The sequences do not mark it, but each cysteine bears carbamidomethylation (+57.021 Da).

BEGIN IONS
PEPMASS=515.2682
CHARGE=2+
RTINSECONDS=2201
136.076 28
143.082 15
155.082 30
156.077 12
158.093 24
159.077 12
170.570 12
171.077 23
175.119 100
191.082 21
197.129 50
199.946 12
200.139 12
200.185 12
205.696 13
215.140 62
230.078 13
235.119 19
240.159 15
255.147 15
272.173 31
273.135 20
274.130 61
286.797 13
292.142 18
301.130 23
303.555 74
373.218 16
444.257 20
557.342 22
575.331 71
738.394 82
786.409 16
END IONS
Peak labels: 136.076 [immonium Y], 155.082 [b2], 158.093 [y1-NH3], 175.119 [y1], 197.129 [IT-H2O internal], 215.140 [IT internal], 235.119 [PH internal], 273.135 [HY-CO internal], 274.130 [b3-H2O], 292.142 [b3], 301.130 [HY internal], 575.331 [y4], 738.394 [y5]
Putative peptide: GPHYWITR
Estimated confidence: very likely
Modifications: none
Elemental formula: C49H68N14O11
Share of listed intensity explained: 61%
Bonds covered: 4 of 7
Protein: Matrix metallopeptidase 20 (MMP20, F7BFH0)
Species: Equus caballus
Observed mass: 1028.522 Da

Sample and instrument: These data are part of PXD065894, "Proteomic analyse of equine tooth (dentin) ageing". The sample under study is from Equus caballus. Dentin powder decalcified with EDTA, then guanidine hydrochloride extraction, dialysis, trypsin digestion, C18 ZipTip desalting; nano-LC C18 90 min gradient, Q Exactive HF DDA top16 HCD, label-free quantification. Sample conditions: material: dentin. Cleavage enzyme: trypsin. Data acquired on Q Exactive HF.